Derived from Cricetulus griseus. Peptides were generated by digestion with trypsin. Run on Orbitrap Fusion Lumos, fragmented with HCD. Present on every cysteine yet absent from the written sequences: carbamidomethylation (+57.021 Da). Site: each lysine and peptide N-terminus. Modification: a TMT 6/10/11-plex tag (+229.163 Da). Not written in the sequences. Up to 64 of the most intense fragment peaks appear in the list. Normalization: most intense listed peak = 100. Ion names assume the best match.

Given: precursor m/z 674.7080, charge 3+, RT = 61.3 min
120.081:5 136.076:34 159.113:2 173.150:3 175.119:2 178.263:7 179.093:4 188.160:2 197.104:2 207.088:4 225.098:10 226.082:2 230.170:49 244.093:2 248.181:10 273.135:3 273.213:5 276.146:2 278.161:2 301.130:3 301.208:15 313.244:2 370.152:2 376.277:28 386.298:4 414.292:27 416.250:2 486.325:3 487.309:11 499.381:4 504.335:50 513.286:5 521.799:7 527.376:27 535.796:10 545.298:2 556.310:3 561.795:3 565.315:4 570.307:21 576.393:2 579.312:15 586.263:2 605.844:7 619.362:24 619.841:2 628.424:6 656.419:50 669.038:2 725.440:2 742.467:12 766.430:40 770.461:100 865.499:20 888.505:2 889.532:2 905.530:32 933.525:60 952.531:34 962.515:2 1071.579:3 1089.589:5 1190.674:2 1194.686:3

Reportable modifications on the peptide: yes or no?
Modifications to report: none.

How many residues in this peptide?
A total of 13 residues.

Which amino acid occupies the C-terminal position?
K, that is, lysine.

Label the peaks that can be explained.
376.277 [y1]; 504.335 [y2]; 619.362 [y3]; 766.430 [y4]; 865.499 [y5]; 952.531 [y6]; 1089.589 [y7]; 545.298 [y7 2+]; 301.208 [b1]; 414.292 [b2]; 527.376 [b3]; 656.419 [b4]; 770.461 [b5]; 933.525 [b6]; 535.796 [b7 2+]; 579.312 [b8 2+]; 486.325 [y2-H2O]; 487.309 [y2-NH3]; 1071.579 [y7-H2O]; 570.307 [b8-H2O 2+]; 619.841 [b9-H2O 2+]; 273.213 [a1]; 386.298 [a2]; 499.381 [a3]; 628.424 [a4]; 742.467 [a5]; 905.530 [a6]; 669.038 [prec-NH3 3+]; 197.104 [int. HS-CO]; 207.088 [int. HS-H2O]; 225.098 [int. HS]; 226.082 [int. EN-H2O]; 244.093 [int. EN]; 273.135 [int. YH-CO]; 301.130 [int. YH]; 120.081 [immonium F]; 136.076 [immonium Y]; 230.170 [tag ion]

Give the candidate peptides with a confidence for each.
#1 ALLENYHSVFDQK 99%

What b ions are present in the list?
b1, b2, b3, b4, b5, b6, b7 and b8.